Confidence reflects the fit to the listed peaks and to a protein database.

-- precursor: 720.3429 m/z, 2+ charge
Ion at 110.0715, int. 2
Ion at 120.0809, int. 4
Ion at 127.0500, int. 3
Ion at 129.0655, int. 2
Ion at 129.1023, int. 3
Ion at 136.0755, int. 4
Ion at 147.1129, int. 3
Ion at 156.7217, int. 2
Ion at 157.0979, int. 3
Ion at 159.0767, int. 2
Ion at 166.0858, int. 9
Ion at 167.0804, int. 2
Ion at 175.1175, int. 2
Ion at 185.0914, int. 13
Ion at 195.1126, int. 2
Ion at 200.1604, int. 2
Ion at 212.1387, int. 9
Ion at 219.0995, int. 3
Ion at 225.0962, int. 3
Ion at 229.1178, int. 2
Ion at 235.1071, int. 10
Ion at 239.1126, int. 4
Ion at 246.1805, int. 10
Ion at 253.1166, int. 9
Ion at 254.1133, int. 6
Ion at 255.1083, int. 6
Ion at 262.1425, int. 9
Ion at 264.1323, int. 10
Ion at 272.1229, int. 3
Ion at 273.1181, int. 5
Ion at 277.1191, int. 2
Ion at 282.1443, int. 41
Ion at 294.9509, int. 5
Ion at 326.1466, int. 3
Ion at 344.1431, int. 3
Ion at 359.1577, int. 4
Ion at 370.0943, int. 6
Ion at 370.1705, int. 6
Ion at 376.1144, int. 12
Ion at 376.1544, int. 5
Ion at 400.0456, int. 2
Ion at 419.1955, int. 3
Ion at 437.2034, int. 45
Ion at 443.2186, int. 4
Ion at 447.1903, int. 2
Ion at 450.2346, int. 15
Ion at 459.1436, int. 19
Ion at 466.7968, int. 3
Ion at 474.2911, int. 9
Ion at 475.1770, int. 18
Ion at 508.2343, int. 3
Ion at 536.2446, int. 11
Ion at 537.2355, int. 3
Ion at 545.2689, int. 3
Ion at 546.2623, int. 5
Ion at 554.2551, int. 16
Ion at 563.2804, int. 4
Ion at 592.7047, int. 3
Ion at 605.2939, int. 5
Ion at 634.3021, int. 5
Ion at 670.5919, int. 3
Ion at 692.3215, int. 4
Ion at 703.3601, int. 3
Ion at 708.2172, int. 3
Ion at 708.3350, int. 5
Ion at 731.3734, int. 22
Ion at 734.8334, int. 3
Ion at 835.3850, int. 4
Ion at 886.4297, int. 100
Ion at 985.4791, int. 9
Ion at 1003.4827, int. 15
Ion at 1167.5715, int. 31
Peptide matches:
1. GSQPPSPPSPAPSSF, probability 0.99
Modifications: none
Chemical formula: C64H94N16O22
Calculated monoisotopic mass: 1438.6729 Da
Explained intensity: 65%
Bond coverage: 9 of 14
From protein: Zinc finger protein SNAI1 (SNAI1, O95863)
Residues: 99-113
Ions assigned: [(166.0858, "y1"), (253.1166, "y2"), (437.2034, "y4"), (508.2343, "y5"), (605.2939, "y6"), (692.3215, "y7"), (886.4297, "y9"), (1167.5715, "y12"), (273.1181, "b3"), (370.1705, "b4"), (554.2551, "b6"), (835.3850, "b9"), (1003.4827, "b11"), (235.1071, "y2-18"), (419.1955, "y4-18"), (127.0500, "b2-18"), (255.1083, "b3-18"), (536.2446, "b6-18"), (537.2355, "b6-17"), (985.4791, "b11-18"), (157.0979, "internal PS-28"), (167.0804, "internal PS-18"), (185.0914, "internal PS"), (195.1126, "internal PP"), (254.1133, "internal PSS-18"), (264.1323, "internal PPS-18"), (272.1229, "internal PSS"), (282.1443, "internal PPS"), (450.2346, "internal PPSPA"), (563.2804, "internal PPSPPS"), (120.0809, "imm F")]

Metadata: Organism: Homo sapiens. Fragmentation = HCD.